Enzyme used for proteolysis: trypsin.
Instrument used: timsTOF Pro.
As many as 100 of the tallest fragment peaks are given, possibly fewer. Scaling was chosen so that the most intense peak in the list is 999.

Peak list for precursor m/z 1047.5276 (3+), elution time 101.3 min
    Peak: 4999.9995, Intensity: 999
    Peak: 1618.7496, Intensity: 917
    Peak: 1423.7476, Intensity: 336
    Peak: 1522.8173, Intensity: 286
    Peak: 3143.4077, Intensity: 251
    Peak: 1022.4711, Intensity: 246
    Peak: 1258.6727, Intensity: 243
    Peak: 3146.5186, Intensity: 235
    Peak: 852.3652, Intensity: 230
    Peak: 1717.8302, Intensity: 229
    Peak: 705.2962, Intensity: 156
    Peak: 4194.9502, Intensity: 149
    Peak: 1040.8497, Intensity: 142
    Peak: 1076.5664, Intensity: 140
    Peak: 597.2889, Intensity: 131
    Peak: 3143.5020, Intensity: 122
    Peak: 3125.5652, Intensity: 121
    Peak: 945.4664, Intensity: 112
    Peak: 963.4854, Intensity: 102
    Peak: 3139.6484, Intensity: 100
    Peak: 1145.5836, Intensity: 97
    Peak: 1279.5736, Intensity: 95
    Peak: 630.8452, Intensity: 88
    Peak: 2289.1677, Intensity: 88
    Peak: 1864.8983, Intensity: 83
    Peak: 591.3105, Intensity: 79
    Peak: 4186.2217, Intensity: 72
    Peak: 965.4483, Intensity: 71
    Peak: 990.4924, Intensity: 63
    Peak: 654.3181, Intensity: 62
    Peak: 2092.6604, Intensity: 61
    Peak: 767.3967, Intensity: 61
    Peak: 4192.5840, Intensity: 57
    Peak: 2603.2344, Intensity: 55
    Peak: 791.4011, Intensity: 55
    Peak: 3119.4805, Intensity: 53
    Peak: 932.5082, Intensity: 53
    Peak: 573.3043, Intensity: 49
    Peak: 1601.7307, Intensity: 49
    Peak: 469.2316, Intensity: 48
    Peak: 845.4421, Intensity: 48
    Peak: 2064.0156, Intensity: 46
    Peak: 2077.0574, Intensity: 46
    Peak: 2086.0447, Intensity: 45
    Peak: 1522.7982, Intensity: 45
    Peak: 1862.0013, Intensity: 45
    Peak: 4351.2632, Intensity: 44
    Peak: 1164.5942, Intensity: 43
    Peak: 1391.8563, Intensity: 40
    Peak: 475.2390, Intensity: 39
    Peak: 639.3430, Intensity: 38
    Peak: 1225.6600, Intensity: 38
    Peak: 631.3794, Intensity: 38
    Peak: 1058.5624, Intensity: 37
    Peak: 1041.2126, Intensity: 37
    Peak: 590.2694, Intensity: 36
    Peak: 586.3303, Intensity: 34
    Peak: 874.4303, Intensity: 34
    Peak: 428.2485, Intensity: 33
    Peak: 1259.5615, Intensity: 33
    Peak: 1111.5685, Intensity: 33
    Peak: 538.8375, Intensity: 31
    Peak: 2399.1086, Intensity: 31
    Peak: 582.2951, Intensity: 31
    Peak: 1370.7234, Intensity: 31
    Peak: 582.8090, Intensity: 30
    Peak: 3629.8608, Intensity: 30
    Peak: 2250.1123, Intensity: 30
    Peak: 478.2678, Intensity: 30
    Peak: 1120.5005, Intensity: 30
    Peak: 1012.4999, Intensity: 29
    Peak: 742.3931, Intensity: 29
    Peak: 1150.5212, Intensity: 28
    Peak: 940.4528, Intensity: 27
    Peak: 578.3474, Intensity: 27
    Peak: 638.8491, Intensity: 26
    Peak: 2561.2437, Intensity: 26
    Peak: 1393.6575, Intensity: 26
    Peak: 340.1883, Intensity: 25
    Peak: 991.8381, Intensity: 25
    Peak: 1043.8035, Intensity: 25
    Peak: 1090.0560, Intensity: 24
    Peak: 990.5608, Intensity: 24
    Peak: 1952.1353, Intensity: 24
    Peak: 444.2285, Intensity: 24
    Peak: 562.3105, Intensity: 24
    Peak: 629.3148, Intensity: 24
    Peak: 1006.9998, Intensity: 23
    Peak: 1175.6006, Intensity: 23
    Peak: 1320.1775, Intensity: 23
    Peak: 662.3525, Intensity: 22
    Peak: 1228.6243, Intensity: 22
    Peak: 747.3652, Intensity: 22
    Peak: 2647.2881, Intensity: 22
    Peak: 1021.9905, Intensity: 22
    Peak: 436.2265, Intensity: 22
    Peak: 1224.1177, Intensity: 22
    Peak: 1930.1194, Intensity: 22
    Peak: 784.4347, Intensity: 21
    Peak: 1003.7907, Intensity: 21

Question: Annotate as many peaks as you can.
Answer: y3 at 475.2390 | y4 at 590.2694 | y5 at 705.2962 | y6 at 852.3652 | y7 at 965.4483 | y8 at 1022.4711 | y9 at 1150.5212 | y10 at 1279.5736 | y13 at 1618.7496 | y14 at 1717.8302 | y15 at 1864.8983 | y20 2+ at 1175.6006 | b4 at 428.2485 | b5 at 591.3105 | b6 at 662.3525 | b7 at 791.4011 | b9 at 963.4854 | b10 at 1076.5664 | b13 at 1423.7476 | b14 at 1522.8173 | b17 at 1862.0013 | y13-NH3 at 1601.7307 | b5-H2O at 573.3043 | b8-H2O at 874.4303 | b9-H2O at 945.4664 | b10-H2O at 1058.5624 | b11-H2O at 1145.5836 | b12-H2O at 1258.6727 | int. PEL at 340.1883 | int. PELE at 469.2316 | int. PELEQ at 597.2889

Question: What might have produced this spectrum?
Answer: IINSYAETAISLFVPELEQGLFDDNWR [very strong]

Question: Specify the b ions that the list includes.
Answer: b4, b5, b6, b7, b9, b10, b13, b14 and b17.

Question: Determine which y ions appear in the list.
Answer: y3, y4, y5, y6, y7, y8, y9, y10, y13, y14, y15 and y20.

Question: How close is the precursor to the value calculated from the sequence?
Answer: Error +3.4 ppm vs. calculated m/z 1047.5240.

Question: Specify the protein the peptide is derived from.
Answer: TOG domain-containing protein (EDS130_LOCUS5342, A0A813TDH6, Adineta ricciae), residues 1786 to 1812; it is shared, with other genes numbering 3.